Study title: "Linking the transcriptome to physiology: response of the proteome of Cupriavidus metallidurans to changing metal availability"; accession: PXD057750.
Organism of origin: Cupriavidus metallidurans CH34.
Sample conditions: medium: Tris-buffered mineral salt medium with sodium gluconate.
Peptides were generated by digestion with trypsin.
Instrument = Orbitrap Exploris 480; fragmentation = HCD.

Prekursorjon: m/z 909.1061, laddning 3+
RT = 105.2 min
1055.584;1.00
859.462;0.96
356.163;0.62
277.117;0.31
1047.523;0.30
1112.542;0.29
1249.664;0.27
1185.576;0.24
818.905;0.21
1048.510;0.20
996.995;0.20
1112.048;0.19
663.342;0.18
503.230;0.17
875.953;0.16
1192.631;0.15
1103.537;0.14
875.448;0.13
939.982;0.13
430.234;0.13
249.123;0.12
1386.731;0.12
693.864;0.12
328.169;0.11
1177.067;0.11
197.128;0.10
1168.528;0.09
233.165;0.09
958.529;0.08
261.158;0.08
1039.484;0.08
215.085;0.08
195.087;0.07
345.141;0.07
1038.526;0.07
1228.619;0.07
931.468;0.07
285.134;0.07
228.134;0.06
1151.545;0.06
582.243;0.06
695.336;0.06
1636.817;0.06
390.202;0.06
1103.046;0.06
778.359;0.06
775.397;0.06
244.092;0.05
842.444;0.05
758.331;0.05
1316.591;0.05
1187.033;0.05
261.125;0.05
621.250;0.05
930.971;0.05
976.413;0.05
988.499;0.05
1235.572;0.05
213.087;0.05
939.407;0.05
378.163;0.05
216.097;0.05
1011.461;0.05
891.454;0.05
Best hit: C[+39.9949]VIFETNEISYHGHPVPVSSGGVTR, probability 70%
Ion assignments:
195.087: HG internal
197.128: PV internal
215.085: a2
216.097: TN internal
233.165: IF-CO internal
244.092: NE internal
249.123: FE-CO internal
261.158: IF internal
277.117: FE internal
328.169: a3
345.141: ETN internal
356.163: b3
378.163: FET internal
390.202: IFE internal
430.234: y9++
503.230: b4
663.342: y7
693.864: y14++
758.331: b13-H2O++
775.397: y15++
818.905: y16++
842.444: y9-NH3
859.462: y9
875.448: y17++
875.953: y17++ M+1
930.971: y18-H2O++
931.468: y18-NH3++
939.982: y18++
958.529: y10
976.413: b8
996.995: y19++
1038.526: y20-H2O++
1047.523: y20++
1055.584: y11
1103.046: y21-H2O++
1103.537: y21-NH3++
1112.048: y21++
1112.542: y21++ M+1
1177.067: y22-NH3++
1185.576: y22++
1192.631: y12
1249.664: y13
1386.731: y14
1636.817: y16